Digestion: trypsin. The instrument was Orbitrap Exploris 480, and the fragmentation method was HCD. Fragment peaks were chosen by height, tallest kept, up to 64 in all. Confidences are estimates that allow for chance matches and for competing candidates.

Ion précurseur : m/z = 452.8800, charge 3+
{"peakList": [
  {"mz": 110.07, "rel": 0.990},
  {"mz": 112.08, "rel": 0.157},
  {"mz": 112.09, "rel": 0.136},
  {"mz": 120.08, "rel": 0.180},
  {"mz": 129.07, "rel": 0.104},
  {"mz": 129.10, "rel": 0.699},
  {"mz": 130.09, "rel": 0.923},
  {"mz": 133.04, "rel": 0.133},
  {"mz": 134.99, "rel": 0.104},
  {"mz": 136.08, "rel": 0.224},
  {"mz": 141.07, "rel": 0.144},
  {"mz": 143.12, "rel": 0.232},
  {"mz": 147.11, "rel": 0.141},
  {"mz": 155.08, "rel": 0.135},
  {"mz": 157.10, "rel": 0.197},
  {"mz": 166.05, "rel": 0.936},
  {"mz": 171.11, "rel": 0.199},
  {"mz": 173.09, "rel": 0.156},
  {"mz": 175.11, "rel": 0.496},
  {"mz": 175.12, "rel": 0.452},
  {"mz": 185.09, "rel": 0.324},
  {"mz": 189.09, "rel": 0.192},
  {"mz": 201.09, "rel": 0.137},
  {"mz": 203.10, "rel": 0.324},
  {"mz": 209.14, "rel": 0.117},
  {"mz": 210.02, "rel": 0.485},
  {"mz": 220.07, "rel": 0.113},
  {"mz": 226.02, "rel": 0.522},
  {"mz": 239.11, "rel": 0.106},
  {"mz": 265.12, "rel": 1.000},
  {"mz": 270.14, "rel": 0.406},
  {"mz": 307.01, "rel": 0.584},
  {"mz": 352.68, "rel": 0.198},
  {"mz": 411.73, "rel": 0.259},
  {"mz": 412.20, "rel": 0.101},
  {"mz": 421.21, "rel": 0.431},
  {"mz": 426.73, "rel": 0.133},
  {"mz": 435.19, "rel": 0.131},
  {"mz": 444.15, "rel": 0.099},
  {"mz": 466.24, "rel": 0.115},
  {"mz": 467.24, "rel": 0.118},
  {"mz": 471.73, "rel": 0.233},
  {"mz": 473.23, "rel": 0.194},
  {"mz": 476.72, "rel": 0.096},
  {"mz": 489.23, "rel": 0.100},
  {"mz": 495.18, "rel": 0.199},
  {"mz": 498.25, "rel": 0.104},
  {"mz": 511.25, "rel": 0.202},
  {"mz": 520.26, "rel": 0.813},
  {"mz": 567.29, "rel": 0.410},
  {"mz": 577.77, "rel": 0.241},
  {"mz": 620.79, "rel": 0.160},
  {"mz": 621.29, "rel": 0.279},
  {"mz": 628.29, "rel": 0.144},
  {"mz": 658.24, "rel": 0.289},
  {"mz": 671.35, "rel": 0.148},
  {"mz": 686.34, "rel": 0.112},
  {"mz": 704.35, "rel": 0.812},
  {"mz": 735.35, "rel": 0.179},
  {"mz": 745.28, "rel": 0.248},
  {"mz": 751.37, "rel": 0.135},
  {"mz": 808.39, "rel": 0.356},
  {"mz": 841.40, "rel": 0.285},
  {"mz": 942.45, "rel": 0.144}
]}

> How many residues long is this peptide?
Residue count: 11.

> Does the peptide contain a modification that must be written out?
No, there is none to report.

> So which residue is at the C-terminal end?
R, that is, arginine.

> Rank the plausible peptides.
TTDPTHHTYQR (prob. 99%)

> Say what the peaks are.
110.07 immonium H; 112.09 immonium R-NH3; 136.08 immonium Y; 175.11 a2; 175.12 y1; 185.09 b2-H2O; 203.10 b2; 352.68 y5++; 412.20 y6-H2O++; 421.21 y6++; 466.24 y3; 471.73 y7++; 511.25 y8-H2O++; 520.26 y8++; 567.29 y4; 577.77 y9++; 628.29 y10++; 686.34 y5-H2O; 704.35 y5; 841.40 y6; 942.45 y7

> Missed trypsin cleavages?
No.

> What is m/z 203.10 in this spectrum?
The peak at m/z 203.10 is the ion b2, which here means the first 2 residues (TT), charge 1+.